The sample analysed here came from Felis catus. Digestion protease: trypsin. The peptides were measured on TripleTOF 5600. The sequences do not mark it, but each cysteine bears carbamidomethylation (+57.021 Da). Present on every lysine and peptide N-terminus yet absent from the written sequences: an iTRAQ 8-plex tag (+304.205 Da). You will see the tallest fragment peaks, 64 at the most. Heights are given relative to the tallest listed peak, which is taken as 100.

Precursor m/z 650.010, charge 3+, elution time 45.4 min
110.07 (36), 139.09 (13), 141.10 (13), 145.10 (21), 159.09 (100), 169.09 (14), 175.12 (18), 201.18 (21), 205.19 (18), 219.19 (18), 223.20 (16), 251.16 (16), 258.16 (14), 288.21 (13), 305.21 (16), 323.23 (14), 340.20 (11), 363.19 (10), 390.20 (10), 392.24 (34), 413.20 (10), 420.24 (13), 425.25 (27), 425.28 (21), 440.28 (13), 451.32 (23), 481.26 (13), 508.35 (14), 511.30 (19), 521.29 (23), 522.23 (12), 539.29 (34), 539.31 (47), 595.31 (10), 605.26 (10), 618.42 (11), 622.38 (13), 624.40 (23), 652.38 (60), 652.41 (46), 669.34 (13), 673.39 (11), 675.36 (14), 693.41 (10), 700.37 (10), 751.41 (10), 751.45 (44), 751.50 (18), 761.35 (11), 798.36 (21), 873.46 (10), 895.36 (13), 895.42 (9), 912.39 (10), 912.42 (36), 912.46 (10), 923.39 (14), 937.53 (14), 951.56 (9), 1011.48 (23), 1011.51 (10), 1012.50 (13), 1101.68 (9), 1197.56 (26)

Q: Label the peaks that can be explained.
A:
y1	175.12
y5	669.34
y6	798.36
y7	912.42
y8	1011.48
y9	1197.56
b1	392.24
b2	539.31
b3	652.41
b5	937.53
b2-H2O	521.29
a3	624.40
Imm-H	110.07
Imm-W	159.09

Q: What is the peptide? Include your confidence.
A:
#1 SFLVWVNEEDHLR (firm, 99%)

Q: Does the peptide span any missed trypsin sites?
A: No site was missed.

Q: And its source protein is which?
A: Creatine kinase M-type (CKB, A0ABI7XVN2), residues 270 to 282.

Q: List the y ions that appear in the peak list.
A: y1, y5, y6, y7, y8 and y9.

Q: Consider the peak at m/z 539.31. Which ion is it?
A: You are looking at b2 at m/z 539.31, which corresponds to the first 2 residues (SF), charge 1+.